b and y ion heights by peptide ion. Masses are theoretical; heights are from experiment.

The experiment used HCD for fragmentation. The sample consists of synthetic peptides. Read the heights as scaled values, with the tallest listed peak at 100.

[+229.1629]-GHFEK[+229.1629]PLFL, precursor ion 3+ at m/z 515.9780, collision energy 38
132.102 7.0 [y1]
212.629 17.0 [b2(2+)]
279.170 26.0 [y2]
286.163 17.0 [b3(2+)]
287.192 13.0 [b1]
350.684 47.0 [b4(2+)]
424.251 100.0 [b2]
488.307 5.0 [y6(2+)]
489.307 6.0 [y4]
529.313 95.0 [b5(2+)]
571.319 9.0 [b3]
577.840 8.0 [b6(2+)]
634.382 15.0 [b7(2+)]
700.362 13.0 [b4]
707.916 1.0 [b8(2+)]
846.565 3.0 [y5]

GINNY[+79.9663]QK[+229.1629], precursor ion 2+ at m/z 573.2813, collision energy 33
171.113 12.0 [b2]
285.156 14.0 [b3]
376.276 100.0 [y1]
431.207 23.0 [y4(2+)]
488.229 18.0 [y5(2+)]
504.334 76.0 [y2]
642.228 8.0 [b5]
747.364 48.0 [y3]
861.407 28.0 [y4]

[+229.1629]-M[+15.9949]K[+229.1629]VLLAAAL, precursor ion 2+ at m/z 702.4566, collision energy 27
203.139 1.0 [y2]
473.812 3.0 [b4(2+)]
530.354 9.0 [b5(2+)]
565.872 16.0 [b6(2+)]
601.391 32.0 [b7(2+)]
636.909 41.0 [b8(2+)]
670.450 100.0 [y7]

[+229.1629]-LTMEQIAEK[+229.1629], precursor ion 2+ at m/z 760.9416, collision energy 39
343.254 86.0 [b1]
376.276 100.0 [y1]
444.302 57.0 [b2]
505.318 39.0 [y2]
575.342 27.0 [b3]
576.355 75.0 [y3]
689.440 26.0 [y4]
704.385 47.0 [b4]
817.498 15.0 [y5]
832.444 55.0 [b5]
945.528 22.0 [b6]
946.541 23.0 [y6]
1016.565 12.0 [b7]
1077.581 9.0 [y7]
1145.607 8.0 [b8]
1178.629 13.0 [y8]

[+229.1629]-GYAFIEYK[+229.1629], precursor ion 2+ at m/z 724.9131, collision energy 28
287.192 20.0 [b1]
376.276 39.0 [y1]
450.255 39.0 [b2]
521.292 44.0 [b3]
539.339 61.0 [y2]
668.361 100.0 [b4]
781.445 80.0 [b5]
910.487 53.0 [b6]
928.534 35.0 [y5]
999.571 29.0 [y6]
1073.551 16.0 [b7]
1162.635 10.0 [y7]